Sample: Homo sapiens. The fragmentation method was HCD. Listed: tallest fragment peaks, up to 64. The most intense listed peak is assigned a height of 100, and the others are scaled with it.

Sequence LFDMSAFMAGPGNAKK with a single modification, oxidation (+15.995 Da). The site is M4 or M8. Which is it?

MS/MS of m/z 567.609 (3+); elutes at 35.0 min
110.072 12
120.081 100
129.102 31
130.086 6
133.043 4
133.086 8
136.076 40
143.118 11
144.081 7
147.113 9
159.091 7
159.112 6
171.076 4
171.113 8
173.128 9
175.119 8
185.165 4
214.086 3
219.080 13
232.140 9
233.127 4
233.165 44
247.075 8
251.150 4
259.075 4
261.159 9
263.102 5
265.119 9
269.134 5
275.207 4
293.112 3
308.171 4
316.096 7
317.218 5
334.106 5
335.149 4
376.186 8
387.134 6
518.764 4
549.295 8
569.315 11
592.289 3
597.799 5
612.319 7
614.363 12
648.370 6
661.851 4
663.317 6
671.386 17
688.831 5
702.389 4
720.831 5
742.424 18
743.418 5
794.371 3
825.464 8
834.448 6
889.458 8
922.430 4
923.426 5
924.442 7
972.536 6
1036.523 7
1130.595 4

Placement on M8 fits y12++ at 597.799, y9 at 889.458 and y10 at 1036.523; placement on M4 does not. M8 is the site: LFDMSAFM(ox)AGPGNAKK.

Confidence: almost certain
Explained peaks: y1 +K (147.113); y2 +K (275.207); y6 (614.363); y7 +G (671.386); y8 +A (742.424); y9 +M(ox) (889.458); y10 +F (1036.523); y10++ (518.764); y12++ +SA (597.799); y13++ +M (663.317); y14++ +D (720.831); y15++ +F (794.371); b2 +LF (261.159); b3 +D (376.186); y1-H2O (129.102); y1-NH3 (130.086); y12-CH4SO (1130.595); y14-CH4SO++ (688.831); a2 (233.165); internal MS (219.080); internal DM (247.075); internal FD (263.102); internal DMS-H2O (316.096); internal DMS (334.106); imm(F) (120.081)